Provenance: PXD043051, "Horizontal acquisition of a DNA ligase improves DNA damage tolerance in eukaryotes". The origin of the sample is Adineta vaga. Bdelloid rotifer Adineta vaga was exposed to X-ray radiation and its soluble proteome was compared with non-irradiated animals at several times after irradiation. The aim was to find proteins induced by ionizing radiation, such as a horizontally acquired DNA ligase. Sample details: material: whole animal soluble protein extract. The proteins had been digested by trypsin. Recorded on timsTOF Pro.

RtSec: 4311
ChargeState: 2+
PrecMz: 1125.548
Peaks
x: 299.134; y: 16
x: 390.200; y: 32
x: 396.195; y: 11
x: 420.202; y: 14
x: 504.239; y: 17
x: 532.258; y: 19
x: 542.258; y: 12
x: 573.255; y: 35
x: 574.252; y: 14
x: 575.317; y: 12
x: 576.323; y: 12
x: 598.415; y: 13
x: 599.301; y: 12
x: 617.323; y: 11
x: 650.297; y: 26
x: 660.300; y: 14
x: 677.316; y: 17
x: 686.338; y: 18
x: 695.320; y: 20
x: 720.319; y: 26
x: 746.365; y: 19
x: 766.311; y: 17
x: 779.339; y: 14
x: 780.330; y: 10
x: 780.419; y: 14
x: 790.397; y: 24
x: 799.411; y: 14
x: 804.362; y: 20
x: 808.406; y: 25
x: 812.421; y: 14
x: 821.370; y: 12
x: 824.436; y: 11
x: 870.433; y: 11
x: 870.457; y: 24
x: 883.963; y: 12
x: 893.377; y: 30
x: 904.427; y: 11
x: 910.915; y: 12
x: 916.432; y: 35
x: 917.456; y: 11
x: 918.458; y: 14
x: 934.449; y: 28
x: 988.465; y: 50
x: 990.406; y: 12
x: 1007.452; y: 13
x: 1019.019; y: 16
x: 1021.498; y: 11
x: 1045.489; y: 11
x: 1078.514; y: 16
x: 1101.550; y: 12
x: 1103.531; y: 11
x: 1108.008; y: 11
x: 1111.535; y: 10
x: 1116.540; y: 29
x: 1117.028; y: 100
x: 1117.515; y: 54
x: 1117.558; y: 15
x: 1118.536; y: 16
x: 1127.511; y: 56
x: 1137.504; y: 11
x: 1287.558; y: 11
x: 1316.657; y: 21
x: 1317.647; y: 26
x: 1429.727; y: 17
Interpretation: LDEQSFTISQLNQELNDQK
P(correct): 0.99
Mods: none; Chemical formula: C95H152N26O37; Calculated monoisotopic mass: 2249.0812 Da; Matched intensity: 36%; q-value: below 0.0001
Interpreted peaks: precursor-NH3++ at 1117.028; y8 at 988.465; b8-H2O at 916.432; b5 at 573.255; y3 at 390.200; precursor-H2O++ at 1116.540; b8 at 934.449; b6 at 720.319; y11 at 1316.657; y6 at 746.365; y4 at 504.239; y12 at 1429.727; y9 at 1101.550; b7 at 821.370; b9 at 1021.498; y5 at 617.323